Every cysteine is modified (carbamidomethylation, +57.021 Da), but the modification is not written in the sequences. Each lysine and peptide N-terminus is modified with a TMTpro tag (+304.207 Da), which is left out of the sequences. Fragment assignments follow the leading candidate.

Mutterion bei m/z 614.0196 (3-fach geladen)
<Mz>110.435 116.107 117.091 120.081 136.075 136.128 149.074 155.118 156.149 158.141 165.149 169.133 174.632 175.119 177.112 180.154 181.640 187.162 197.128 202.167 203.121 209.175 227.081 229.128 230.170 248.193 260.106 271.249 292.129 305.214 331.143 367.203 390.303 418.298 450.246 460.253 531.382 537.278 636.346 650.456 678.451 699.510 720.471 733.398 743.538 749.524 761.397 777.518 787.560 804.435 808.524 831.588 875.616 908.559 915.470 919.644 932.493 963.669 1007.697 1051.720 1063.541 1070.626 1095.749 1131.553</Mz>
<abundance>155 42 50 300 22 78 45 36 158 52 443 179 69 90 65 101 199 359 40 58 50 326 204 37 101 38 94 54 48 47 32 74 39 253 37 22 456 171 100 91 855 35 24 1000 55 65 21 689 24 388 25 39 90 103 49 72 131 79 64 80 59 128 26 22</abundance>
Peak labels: y1 +R 175.119, y4 +GFA 450.246, y5 +S 537.278, y6 +V 636.346, y7 +P 733.398, y7++ 367.203, y8 +A 804.435, y9 +Q 932.493, y10 +M 1063.541, b1 +L 418.298, b2 +L 531.382, b3 +F 678.451, b4 +V 777.518, b5 +M 908.559, y2-NH3 229.128, y9-NH3 915.470, a1 390.303, a3 650.456, a4 749.524, internal-PV-CO 169.133, internal-PV 197.128, internal-MQ 260.106, internal-SGF 292.129, internal-MQA 331.143, imm. F 120.081, tag ion 305.214
Top hit: LLFVMQAPVSGFAR - almost certain
Calculated mass: 1839.0402 Da
Share of listed intensity explained: 61%
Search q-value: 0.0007

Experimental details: enzyme=trypsin. Tandem mass spectra were obtained on Orbitrap Exploris 480. These are deconvoluted peaks, so an ion of higher charge, the precursor included, can appear at its 1+ m/z.